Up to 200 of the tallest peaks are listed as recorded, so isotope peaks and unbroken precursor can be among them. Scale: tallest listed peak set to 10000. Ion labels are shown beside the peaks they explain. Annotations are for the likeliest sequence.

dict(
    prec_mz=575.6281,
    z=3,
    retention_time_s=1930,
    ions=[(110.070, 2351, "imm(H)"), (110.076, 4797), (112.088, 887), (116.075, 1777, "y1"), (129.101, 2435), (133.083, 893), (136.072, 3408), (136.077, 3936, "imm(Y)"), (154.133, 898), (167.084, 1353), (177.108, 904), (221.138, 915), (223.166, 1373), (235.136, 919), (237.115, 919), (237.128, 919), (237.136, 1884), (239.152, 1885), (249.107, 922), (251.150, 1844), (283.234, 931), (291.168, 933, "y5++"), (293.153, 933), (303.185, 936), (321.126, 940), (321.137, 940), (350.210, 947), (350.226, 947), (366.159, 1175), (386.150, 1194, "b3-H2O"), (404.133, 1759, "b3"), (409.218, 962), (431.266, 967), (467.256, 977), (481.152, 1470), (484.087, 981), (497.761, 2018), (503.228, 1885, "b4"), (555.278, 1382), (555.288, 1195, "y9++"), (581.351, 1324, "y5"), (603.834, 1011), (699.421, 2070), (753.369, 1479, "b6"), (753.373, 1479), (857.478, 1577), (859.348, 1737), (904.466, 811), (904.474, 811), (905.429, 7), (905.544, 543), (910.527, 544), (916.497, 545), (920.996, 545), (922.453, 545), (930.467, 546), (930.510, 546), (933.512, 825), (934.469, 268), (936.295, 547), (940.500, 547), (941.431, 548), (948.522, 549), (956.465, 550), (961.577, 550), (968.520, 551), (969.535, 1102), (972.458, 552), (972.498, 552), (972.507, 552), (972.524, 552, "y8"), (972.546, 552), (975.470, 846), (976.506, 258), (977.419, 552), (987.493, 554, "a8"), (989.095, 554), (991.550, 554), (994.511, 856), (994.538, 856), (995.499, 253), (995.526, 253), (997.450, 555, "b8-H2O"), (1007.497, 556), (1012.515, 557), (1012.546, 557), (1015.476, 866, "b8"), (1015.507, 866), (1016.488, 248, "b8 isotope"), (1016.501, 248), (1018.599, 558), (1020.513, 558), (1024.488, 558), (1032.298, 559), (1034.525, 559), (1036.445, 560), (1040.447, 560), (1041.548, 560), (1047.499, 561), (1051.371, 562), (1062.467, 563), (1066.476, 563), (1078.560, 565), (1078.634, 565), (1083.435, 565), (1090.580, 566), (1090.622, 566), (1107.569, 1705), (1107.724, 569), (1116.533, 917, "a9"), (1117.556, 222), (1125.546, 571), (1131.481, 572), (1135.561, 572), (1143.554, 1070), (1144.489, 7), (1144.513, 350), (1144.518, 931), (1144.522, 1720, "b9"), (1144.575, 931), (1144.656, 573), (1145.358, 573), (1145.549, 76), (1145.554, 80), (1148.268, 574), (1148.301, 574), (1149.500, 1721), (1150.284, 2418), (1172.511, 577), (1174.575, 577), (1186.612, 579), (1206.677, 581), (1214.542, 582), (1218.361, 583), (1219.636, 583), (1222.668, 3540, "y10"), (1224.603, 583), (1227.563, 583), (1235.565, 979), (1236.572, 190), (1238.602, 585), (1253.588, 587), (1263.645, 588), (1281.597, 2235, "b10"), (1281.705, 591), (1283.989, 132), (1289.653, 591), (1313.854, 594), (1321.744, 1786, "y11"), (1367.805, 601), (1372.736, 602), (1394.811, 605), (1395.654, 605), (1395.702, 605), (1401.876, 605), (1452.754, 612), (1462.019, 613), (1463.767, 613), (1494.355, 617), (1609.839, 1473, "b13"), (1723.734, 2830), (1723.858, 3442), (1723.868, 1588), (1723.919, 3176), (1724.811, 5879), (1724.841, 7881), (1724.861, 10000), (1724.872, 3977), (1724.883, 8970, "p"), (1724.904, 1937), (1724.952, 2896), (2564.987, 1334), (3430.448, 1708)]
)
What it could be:
1. [Gln->pyro-Glu]-QEYVLHVYEHLSKP (99%)
Chemical formula: C81H117N19O23
Error: +3.2 ppm
Intensity explained: 21%
Bonds covered: 8 of 13
Source protein: SLAM family member 7 (SLAMF7, Q9NQ25)
Position in protein: 118-131
Organism: Homo sapiens
Observed mass: 1723.862 Da
Residues whose order the peaks leave open: Q1-Y3, V7-Y8, L11-K13

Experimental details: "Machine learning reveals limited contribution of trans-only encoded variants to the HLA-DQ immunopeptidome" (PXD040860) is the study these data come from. The sample was prepared from Homo sapiens. The sample: run type: fraction series; strain: IHW09100; material: HLA-homozygous B lymphoblastoid cells; medium: RPMI with 15% fetal bovine serum and sodium pyruvate; extract: HLA-DQ-bound peptides (SPVL3 antibody affinity eluate); fraction: RP-HPLC fraction 21. Peptides analyzed as is, no protease digest. Instrument used: TripleTOF 5600.